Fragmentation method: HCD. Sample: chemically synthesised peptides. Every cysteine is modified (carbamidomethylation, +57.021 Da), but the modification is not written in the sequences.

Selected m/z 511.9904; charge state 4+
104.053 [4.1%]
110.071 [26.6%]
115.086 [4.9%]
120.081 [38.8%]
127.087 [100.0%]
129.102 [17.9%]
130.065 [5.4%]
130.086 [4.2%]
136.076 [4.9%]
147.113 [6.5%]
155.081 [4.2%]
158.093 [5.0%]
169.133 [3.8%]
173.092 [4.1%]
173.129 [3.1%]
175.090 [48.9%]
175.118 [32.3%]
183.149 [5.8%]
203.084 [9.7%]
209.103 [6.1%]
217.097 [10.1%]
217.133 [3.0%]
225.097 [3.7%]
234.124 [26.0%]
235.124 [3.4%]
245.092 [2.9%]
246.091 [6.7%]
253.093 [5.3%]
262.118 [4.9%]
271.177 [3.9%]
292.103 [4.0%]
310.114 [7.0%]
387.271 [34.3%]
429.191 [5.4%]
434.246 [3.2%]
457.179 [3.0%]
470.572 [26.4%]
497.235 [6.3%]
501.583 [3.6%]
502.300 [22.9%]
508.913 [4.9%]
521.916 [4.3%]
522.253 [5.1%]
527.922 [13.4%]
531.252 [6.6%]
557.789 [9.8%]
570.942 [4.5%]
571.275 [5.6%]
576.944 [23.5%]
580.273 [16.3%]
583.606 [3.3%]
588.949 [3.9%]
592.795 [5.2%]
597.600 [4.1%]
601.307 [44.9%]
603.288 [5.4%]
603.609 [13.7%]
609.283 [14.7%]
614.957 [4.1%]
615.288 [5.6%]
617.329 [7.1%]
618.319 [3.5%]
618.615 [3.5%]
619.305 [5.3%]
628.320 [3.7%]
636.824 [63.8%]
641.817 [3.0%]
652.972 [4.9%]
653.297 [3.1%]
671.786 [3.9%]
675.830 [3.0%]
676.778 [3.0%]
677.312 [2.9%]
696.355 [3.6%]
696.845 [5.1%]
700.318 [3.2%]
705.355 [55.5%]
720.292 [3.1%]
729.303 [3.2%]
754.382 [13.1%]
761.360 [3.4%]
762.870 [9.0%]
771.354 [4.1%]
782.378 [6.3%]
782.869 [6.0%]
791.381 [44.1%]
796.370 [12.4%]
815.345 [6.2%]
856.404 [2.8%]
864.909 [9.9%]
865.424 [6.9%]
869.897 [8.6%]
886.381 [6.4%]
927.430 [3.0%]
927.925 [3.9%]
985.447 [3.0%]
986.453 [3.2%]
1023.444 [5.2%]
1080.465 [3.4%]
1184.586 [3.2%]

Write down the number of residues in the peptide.
Its length is 18 residues.

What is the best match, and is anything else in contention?
AMNFGDHASGFRHDDVIR
Probability correct: 99%

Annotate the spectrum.
104.053 (imm(M)), 110.071 (imm(H)), 120.081 (imm(F)), 158.093 (y1-NH3), 175.090 (a2), 175.118 (y1), 203.084 (b2), 209.103 (int HA), 225.097 (int DH-CO), 234.124 (int NF-CO), 246.091 (int MN), 253.093 (int DH), 262.118 (int NF), 271.177 (y2-NH3), 310.114 (int GDH), 387.271 (y3), 457.179 (b9-H2O 2+), 470.572 (y12 3+), 502.300 (y4), 508.913 (y13 3+), 527.922 (y14 3+), 557.789 (y9 2+), 576.944 (y15 3+), 592.795 (y10-NH3 2+), 601.307 (y10 2+), 614.957 (y16 3+), 615.288 (y16 3+ isotope), 617.329 (y5), 636.824 (y11 2+), 696.355 (y12-H2O 2+), 696.845 (y12-NH3 2+), 705.355 (y12 2+), 754.382 (y6), 762.870 (y13 2+), 782.378 (y14-H2O 2+), 782.869 (y14-NH3 2+), 791.381 (y14 2+), 856.404 (y15-NH3 2+), 864.909 (y15 2+), 1184.586 (y10-NH3)

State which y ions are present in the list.
y1, y3, y4, y5, y6, y9, y10, y11, y12, y13, y14, y15 and y16.

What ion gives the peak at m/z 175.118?
The signal at m/z 175.118 corresponds to y1, namely the last residue (R), charge 1+.

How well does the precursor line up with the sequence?
m/z calculated: 511.9906. Resulting error: -0.4 ppm.

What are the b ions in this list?
b2.